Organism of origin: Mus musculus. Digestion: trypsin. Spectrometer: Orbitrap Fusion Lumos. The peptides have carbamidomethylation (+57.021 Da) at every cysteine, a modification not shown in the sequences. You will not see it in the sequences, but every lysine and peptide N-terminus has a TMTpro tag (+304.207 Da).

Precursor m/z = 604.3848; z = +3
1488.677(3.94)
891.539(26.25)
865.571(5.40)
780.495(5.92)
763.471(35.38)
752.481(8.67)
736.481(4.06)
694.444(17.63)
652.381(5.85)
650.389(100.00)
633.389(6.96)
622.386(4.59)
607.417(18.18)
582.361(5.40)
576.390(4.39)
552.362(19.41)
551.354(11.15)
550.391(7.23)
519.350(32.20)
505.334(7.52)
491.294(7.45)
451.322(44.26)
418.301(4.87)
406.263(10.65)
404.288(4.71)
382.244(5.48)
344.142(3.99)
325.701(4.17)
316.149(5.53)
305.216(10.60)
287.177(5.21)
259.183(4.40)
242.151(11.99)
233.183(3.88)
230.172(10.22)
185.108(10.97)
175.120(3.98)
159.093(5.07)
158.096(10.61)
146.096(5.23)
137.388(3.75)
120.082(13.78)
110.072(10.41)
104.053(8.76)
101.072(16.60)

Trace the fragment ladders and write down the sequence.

Precursor: m/z 604.3848; charge: 3+; neutral mass: 1810.133 Da.

Series: y; read from: C-terminus; start: water plus a proton (19.018):
y1 451.322: +432.304 = K(+304.21)
y2 550.391: +99.069 = V
y3 607.417: +57.026 = G
y4 694.444: +87.027 = S
Mass difference, last y ion to MH+: 1116.70 = residues not identified by this step

Stepping through the b ions from the N-terminus, beginning from a proton (1.007):
b1 406.263: +405.256 = T with the terminal +304.21
b2 519.350: +113.087 = L/I
b3 650.389: +131.039 = M
b4 763.471: +113.082 = L/I
b5 891.539: +128.068 = Q

b 891.539 plus y 694.444 differs from the neutral mass plus two protons by 226.16 = possibly L/I + L/I

Together the steps give TLMLQ[226.16]SGVK, with each open stretch written as its mass. L is written for L/I.

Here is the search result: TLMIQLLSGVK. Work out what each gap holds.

LL accounts for the 226.16 gap (calc. 226.168).
Its calculated mass is 1810.125 Da, and the precursor gives 1810.133.

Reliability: 99%
Peak identities: 101.072 (imm. Q), 104.053 (imm. M), 242.151 (int(IQ)), 305.216 (intact tag), 406.263 (b1), 451.322 (y1), 519.350 (b2), 550.391 (y2), 607.417 (y3), 650.389 (b3), 694.444 (y4), 763.471 (b4), 891.539 (b5)